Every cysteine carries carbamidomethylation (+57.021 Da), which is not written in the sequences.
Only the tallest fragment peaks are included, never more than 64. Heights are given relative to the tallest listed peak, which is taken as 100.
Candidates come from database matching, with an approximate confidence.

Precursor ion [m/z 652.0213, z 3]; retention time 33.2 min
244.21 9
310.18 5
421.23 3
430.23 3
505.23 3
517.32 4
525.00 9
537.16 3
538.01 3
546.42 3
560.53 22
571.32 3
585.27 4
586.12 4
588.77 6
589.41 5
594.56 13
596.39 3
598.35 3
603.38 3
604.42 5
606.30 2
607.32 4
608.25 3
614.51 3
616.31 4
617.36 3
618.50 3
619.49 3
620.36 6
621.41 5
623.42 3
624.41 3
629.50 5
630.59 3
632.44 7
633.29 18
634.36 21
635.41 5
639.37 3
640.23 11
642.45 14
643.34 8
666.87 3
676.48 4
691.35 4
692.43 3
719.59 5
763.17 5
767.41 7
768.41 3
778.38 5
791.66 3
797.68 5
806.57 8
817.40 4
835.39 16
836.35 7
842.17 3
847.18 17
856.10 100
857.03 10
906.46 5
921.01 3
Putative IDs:
- VDKVEPVPALAGSSSSSVPK (99%)
Formula: C85H144N22O30
Theoretical neutral mass: 1953.0419 Da
Precursor mass error: +0.1 ppm
Matched intensity: 50%
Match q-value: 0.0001
Taxon: Chlamydomonas reinhardtii
Fragment ions: b18^2 at 856.10, b11^2 at 560.53, b18-18^2 at 847.18, y9 at 835.39, y13^2 at 594.56, y2 at 244.21, b10^2 at 525.00, y9 13C at 836.35, b7 at 767.41, y8 at 778.38, y6 at 604.42, y10 at 906.46, y7 at 691.35, y9-18 at 817.40, y5 at 517.32, b5 at 571.32, y4 at 430.23, b7 13C at 768.41

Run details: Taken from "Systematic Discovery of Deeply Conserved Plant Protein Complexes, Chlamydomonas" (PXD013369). The sample is from Chlamydomonas reinhardtii. The sample: run type: fraction series; material: whole cells; fraction: 50. The protease used was trypsin. Fragmentation technique: CID. Low-resolution MS/MS; allow 0.5 m/z on fragment masses.